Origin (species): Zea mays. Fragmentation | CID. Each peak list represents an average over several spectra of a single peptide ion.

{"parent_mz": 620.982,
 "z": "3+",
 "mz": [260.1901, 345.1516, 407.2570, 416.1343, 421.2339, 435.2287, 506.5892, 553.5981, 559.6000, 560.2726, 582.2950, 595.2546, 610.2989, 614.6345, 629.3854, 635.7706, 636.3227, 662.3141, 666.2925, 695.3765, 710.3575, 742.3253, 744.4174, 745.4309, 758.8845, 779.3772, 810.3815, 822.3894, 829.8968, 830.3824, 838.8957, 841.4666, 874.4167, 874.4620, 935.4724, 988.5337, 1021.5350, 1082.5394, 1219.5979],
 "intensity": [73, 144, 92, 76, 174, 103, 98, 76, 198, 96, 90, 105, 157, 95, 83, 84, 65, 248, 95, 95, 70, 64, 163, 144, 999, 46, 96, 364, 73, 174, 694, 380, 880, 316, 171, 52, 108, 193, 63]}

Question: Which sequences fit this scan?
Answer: IAC(+57.02)PSLHFIGENDFLK
Estimated probability: 99%
Other possibilities: -

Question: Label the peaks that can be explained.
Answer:
260.1901 y(2)
407.2570 y(3)
636.3227 y(5)
822.3894 y(7)
935.4724 y(8)
1082.5394 y(9)
1219.5979 y(10)
610.2989 y(10)++
710.3575 y(12)++
758.8845 y(13)++
838.8957 y(14)++
559.6000 y(14)+++
874.4167 y(15)++
345.1516 b(3)
779.3772 b(7)
829.8968 y(14)-H2O++
830.3824 y(14)-NH3++
416.1343 GEND internal
435.2287 PSLH internal
582.2950 PSLHF internal
695.3765 PSLHFI internal